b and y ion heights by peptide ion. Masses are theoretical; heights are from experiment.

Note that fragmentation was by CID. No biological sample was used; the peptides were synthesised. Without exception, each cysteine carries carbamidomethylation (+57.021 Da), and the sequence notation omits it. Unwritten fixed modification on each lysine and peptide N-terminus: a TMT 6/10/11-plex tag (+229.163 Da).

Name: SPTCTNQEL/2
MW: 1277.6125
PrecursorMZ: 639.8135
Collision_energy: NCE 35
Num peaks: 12
261.145 200 y2
317.202 600 b1
389.203 200 y3
503.246 300 y4
515.303 600 b3
604.294 400 y5
675.333 500 b4
764.324 400 y6
776.381 500 b5
890.424 600 b6
962.425 500 y8
1018.482 999 b7

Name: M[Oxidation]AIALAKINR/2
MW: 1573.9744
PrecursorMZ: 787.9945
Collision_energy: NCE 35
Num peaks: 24
289.162 130 y2
377.206 430 b1
402.246 120 y3
448.243 270 b2
472.316 110 y6^2
507.835 80 y7^2
561.327 480 b3
564.377 10 y8^2
587.375 30 b7^2
599.895 260 y9^2
632.364 330 b4
643.917 190 b8^2
700.939 250 b9^2
745.448 659 b5
759.504 849 y4
816.485 170 b6
830.541 539 y5
943.625 420 y6
1014.662 999 y7
1127.746 519 y8
1173.743 100 b7
1198.783 769 y9
1286.827 140 b8
1400.870 300 b9

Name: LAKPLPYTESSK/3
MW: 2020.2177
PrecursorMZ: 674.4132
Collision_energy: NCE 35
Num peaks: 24
343.254 100 b1
376.276 90 y1
386.278 400 b3^2
414.291 80 b2
434.805 80 b4^2
463.308 140 y2
491.347 999 b5^2
520.777 90 y7^2
539.873 40 b6^2
550.340 320 y3
621.405 300 b7^2
625.845 20 y9^2
679.382 80 y4
736.450 260 b9^2
771.549 130 b3
780.430 480 y5
804.474 120 y10^2
823.482 60 b11^2
839.993 270 y11^2
943.493 90 y6
981.686 160 b5
1040.546 549 y7
1153.630 20 y8
1250.683 170 y9

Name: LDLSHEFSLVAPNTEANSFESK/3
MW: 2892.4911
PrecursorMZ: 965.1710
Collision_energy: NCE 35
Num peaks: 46
296.679 10 y3^2
343.254 20 b1
376.276 120 y1
398.232 60 b5^2
458.281 70 b2
463.308 380 y2
506.269 20 y7^2
536.287 350 b7^2
571.365 649 b3
579.803 420 b8^2
592.350 80 y3
621.314 30 y9^2
636.345 440 b9^2
658.397 40 b4
685.880 999 b10^2
721.398 909 b11^2
726.862 599 y11^2
739.419 160 y4
762.381 280 y12^2
795.456 100 b5
811.915 10 y13^2
826.451 200 y5
826.946 30 b13^2
868.457 60 y14^2
877.470 40 b14^2
911.973 40 y15^2
924.499 100 b6
940.494 180 y6
941.991 230 b15^2
977.510 10 b16^2
1011.531 200 y7
1034.531 150 b17^2
1071.567 70 b7
1078.047 130 b18^2
1140.573 120 y8
1158.599 30 b8
1216.103 80 b20^2
1241.621 30 y9
1259.619 10 b21^2
1271.683 70 b9
1355.664 20 y10
1370.752 290 b10
1441.789 440 b11
1452.717 729 y11
1523.754 320 y12
1622.822 60 y13